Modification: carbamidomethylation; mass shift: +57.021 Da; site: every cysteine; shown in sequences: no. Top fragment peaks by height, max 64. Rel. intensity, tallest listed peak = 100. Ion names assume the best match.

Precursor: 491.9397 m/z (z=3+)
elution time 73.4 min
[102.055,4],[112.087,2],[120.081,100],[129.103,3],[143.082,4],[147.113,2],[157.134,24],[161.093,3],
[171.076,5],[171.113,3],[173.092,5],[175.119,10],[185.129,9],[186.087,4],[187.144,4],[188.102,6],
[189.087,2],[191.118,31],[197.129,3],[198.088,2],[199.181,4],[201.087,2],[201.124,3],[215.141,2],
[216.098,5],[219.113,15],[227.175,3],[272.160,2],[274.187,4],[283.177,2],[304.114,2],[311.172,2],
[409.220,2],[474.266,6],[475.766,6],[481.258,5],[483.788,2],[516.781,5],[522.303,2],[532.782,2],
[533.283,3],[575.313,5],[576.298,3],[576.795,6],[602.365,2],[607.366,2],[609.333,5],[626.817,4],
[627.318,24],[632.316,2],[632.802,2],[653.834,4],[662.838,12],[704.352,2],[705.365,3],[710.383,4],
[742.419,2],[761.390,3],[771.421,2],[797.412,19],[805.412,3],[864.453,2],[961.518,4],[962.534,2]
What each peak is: 175.12 y1, 274.19 y2, 474.27 y4, 602.37 y5, 864.45 y7, 961.52 y8, 481.26 y8²⁺, 516.78 y9²⁺, 216.10 b2, 198.09 b2-H2O, 311.17 b3-H2O, 188.10 a2, 102.06 immonium E, 112.09 immonium R-NH3, 120.08 immonium F
Match: NTLIAPFDKAEVR
Confidence: good, 95%
PTMs: none
Theoretical neutral mass: 1472.7987 Da
Matched intensity: 37%
Backbone bonds with an ion: 8 of 12
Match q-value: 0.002
Cleavage: one end was not made by the enzyme

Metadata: Peptides were produced with trypsin as the protease. Mass spectrometer Orbitrap Exploris 480, fragmentation HCD.